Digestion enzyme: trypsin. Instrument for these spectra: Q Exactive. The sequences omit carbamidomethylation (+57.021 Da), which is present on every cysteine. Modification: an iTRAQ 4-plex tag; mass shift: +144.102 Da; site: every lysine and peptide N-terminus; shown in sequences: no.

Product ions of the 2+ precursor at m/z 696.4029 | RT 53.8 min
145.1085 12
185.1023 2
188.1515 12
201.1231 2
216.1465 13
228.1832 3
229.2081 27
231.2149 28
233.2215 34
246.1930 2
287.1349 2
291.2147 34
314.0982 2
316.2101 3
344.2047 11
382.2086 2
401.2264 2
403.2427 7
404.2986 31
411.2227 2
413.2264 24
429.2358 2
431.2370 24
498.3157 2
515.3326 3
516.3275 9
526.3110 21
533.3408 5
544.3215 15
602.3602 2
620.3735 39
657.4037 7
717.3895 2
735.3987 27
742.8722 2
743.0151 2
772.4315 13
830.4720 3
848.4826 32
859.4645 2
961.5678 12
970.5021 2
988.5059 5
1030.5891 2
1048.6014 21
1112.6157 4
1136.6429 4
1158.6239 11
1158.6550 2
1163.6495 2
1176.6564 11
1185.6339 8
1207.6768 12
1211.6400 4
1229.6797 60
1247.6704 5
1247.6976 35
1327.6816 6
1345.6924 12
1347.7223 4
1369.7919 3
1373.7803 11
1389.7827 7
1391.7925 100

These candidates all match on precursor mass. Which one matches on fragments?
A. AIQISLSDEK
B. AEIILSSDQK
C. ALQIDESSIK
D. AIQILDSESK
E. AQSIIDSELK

E. Matched b and y ion counts: 5 for A, 4 for B, 5 for C, 3 for D and 17 for E.

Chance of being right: 0.99
Ions assigned: tag ion (145.1085); a1 (188.1515); SI internal (201.1231); b1 (216.1465); y1 (291.2147); a2 (316.2101); b2 (344.2047); a3 (403.2427); y2 (404.2986); b3-H2O (413.2264); SIID internal (429.2358); b3 (431.2370); y3-H2O (515.3326); a4 (516.3275); b4-H2O (526.3110); y3 (533.3408); b4 (544.3215); y4-H2O (602.3602); y4 (620.3735); b5 (657.4037); y5-H2O (717.3895); y5 (735.3987); b6 (772.4315); y6-H2O (830.4720); y6 (848.4826); b7 (859.4645); y7 (961.5678); b8-H2O (970.5021); b8 (988.5059); y8-H2O (1030.5891); y8 (1048.6014); y9-H2O (1158.6550); y9 (1176.6564); parent (1391.7925)